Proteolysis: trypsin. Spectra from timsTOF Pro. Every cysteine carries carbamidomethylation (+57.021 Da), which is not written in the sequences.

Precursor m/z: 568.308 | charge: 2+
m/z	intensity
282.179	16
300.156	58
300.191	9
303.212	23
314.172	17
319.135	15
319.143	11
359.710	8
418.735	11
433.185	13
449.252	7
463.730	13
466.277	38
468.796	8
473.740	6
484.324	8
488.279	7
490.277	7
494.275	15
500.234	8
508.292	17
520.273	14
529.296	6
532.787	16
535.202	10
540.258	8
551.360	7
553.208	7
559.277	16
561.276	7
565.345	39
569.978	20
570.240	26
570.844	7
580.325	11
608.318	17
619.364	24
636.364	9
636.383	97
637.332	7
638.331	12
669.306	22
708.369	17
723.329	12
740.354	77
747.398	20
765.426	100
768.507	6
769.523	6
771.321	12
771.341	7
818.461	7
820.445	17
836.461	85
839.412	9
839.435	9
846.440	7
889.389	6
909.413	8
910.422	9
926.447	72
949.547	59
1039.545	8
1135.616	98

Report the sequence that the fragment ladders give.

With a charge of 2+, the precursor at m/z 568.308 amounts to 1134.601 Da as a neutral molecule.

Take water plus a proton (19.018) as the start and read the y series from the C-terminus:
y2 303.212: +284.194 = a gap (could be K + R, in either order)
y3 466.277: +163.065 = Y
y4 565.345: +99.068 = V
y5 636.383: +71.038 = A
y6 765.426: +129.043 = E
y7 836.461: +71.035 = A
y8 949.547: +113.086 = L/I
Intact peptide (MH+) less the final y ion: 186.06 = a gap (could be W, or A + D, or E + G, in either order)

Reading the b ions from the N-terminus, with a proton (1.007) as the start:
b(n) 300.156: +299.149 = a gap (could be L/I + W, in either order)
b(n) 500.234: +200.078 = a gap (could be A + E, in either order)

Partial sequence: <186.06>LAEAVY<284.194>. L = Leu or Ile.

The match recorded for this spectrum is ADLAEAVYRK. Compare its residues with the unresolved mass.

- AD: calculated 186.064, observed 186.06
- RK: calculated 284.196, observed 284.194
Its calculated mass is 1134.603 Da, and the precursor gives 1134.601.

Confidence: 0.99
Marked peaks: 765.426 -> y6, 1135.616 -> p, 636.383 -> y5, 836.461 -> y7, 949.547 -> y8, 300.156 -> b3, 565.345 -> y4, 466.277 -> y3, 303.212 -> y2, 314.172 -> int. LAE, 532.787 -> y9²⁺, 418.735 -> y7²⁺, 500.234 -> b5, 490.277 -> int. AVYR, 449.252 -> y3-NH3